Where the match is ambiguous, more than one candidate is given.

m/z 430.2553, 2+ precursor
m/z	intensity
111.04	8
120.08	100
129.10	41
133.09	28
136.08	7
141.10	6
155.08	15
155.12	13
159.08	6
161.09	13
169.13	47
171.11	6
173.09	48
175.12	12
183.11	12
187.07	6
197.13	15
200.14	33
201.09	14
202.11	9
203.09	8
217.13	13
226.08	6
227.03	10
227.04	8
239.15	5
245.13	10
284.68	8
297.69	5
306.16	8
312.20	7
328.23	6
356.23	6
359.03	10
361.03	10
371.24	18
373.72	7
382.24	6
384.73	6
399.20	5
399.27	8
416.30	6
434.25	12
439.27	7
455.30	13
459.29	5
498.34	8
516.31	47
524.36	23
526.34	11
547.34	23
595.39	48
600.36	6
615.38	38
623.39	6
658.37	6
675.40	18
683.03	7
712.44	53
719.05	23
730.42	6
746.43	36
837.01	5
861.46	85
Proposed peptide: FPVGKGLAA (prob. 0.75); else FPVGKNVV (prob. 0.25)
Observed mass: 858.496 Da
Fragment matches, assuming the first: imm F 120.08, y2 161.09, a2 217.13, b2 245.13, int GKGL 356.23, int PVGK 382.24, int PVGKG 439.27, y5 459.29, y6 516.31, y7 615.38, y8 712.44

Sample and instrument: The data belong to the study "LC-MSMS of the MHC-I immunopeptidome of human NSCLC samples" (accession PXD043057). The origin of the sample is Homo sapiens. The sample: material: lung tumor tissue; clinical group: non-small cell lung carcinoma; extract: MHC class I immunoprecipitation (W6/32), eluted peptides. Was there a digestion step? No, the peptides were measured without protease treatment. Source instrument: orbitrap.